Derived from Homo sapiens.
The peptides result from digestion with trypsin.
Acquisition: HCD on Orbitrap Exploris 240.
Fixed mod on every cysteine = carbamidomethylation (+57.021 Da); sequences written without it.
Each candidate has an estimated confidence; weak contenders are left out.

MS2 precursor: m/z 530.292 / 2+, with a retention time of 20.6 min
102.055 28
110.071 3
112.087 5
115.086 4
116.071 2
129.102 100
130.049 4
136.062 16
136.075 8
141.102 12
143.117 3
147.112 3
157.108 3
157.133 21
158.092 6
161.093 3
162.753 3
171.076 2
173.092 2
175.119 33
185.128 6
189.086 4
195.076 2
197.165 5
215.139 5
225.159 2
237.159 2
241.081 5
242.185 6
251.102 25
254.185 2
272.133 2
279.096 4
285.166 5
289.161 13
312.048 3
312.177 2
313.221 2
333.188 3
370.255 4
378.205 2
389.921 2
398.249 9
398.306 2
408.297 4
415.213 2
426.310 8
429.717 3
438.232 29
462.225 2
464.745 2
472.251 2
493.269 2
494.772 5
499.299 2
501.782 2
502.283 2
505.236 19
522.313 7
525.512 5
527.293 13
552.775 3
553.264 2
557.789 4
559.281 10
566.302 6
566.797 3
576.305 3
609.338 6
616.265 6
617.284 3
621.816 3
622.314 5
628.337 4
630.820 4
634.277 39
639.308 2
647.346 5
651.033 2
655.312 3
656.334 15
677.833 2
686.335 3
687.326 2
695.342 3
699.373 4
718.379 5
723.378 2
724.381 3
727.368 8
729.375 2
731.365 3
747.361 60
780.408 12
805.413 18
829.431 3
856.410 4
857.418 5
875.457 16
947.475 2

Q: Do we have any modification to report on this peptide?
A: None.

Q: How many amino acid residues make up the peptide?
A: Residues: 9.

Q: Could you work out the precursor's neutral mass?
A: 1058.569 Da, which is the difference m/z − 1.00728 multiplied by 2.

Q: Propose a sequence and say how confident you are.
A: ALKLESENR
ID confidence: firm
Next best: none found

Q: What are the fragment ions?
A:
  102.055 imm(E)
  112.087 imm(R-NH3)
  157.108 y1-H2O
  157.133 a2
  158.092 y1-NH3
  175.119 y1
  185.128 b2
  272.133 y2-NH3
  289.161 y2
  313.221 b3
  408.297 b4-H2O
  426.310 b4
  429.717 y7-NH3++
  438.232 y7++
  494.772 y8++
  505.236 y4
  616.265 y5-H2O
  634.277 y5
  747.361 y6
  875.457 y7

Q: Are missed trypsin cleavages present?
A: Cleavage did not occur after K3; the total is 1.